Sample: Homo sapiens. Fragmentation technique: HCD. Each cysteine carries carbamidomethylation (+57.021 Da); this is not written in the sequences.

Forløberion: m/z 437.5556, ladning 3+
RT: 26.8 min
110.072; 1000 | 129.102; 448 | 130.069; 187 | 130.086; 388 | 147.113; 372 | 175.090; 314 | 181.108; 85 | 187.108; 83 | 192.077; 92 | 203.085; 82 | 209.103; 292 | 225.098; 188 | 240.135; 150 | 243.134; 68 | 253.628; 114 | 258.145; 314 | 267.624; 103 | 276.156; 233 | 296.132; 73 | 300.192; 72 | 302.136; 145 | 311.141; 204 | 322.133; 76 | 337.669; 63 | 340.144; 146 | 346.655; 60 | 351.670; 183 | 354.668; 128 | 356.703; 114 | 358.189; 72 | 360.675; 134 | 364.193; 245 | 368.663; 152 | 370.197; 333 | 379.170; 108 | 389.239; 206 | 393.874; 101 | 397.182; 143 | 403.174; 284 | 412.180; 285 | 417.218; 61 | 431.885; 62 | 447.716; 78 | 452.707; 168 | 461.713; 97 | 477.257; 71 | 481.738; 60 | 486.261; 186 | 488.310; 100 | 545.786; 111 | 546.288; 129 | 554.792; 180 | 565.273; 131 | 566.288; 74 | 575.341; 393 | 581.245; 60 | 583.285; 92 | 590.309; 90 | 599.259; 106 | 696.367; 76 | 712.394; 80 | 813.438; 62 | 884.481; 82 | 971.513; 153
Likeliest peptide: MAHSATHSVIEK
ID confidence: confident, 99%
Elemental formula: C55H91N17O18S; Calculated mass: 1309.6449 Da; Precursor mass error: +0.1 ppm; Protein match: Putative nuclease HARBI1 (HARBI1, Q96MB7); Protein positions: 251-262; Protein's organism: Homo sapiens; Measured neutral mass: 1309.645 Da; Order taken from the database: none
Peak labels:
110.072; 1000 <immonium H> | 129.102; 448 <y1-H2O> | 130.069; 187 <y2-NH3^2> | 130.086; 388 <y1-NH3> | 147.113; 372 <y1> | 175.090; 314 <a2> | 181.108; 85 <internal AH-CO> | 187.108; 83 <internal SV> | 192.077; 92 <?> | 203.085; 82 <b2> | 209.103; 292 <internal AH> | 225.098; 188 <internal HS> | 240.135; 150 <?> | 243.134; 68 <internal IE> | 253.628; 114 <?> | 258.145; 314 <y2-H2O> | 267.624; 103 <?> | 276.156; 233 <y2> | 296.132; 73 <?> | 300.192; 72 <internal SVI> | 302.136; 145 <?> | 311.141; 204 <?> | 322.133; 76 <b3-H2O> | 337.669; 63 <?> | 340.144; 146 <b3> | 346.655; 60 <?> | 351.670; 183 <?> | 354.668; 128 <?> | 356.703; 114 <y6^2> | 358.189; 72 <?> | 360.675; 134 <?> | 364.193; 245 <?> | 368.663; 152 <b7^2> | 370.197; 333 <y10^3> | 379.170; 108 <?> | 389.239; 206 <y3> | 393.874; 101 <y11^3> | 397.182; 143 <internal HSAT> | 403.174; 284 <b8-H2O^2> | 412.180; 285 <b8^2> | 417.218; 61 <?> | 431.885; 62 <prec-NH3^3> | 447.716; 78 <?> | 452.707; 168 <b9-H2O^2> | 461.713; 97 <b9^2> | 477.257; 71 <y9-H2O^2> | 481.738; 60 <?> | 486.261; 186 <y9^2> | 488.310; 100 <y4> | 545.786; 111 <y10-H2O^2> | 546.288; 129 <y10-H2O^2 13C> | 554.792; 180 <y10^2> | 565.273; 131 <?> | 566.288; 74 <?> | 575.341; 393 <y5> | 581.245; 60 <b6-H2O> | 583.285; 92 <?> | 590.309; 90 <y11^2> | 599.259; 106 <b6> | 696.367; 76 <?> | 712.394; 80 <y6> | 813.438; 62 <y7> | 884.481; 82 <y8> | 971.513; 153 <y9>